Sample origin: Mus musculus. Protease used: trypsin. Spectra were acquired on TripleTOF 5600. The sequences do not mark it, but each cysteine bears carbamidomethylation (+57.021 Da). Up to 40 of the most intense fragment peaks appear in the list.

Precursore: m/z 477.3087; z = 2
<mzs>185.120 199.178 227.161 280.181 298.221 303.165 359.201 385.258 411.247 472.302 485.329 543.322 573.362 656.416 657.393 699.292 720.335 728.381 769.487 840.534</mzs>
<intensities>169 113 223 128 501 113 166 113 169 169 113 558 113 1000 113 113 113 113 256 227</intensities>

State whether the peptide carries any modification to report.
No, none to report.

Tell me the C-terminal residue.
Arginine, R.

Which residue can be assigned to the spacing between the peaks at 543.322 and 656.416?
Subtraction gives 113.094, which matches the residue mass of leucine or isoleucine (L/I) (113.084).

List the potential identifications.
LAILALPSR, 0.99

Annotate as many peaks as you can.
359.201 -> y3; 385.258 -> y7++; 543.322 -> y5; 656.416 -> y6; 769.487 -> y7; 840.534 -> y8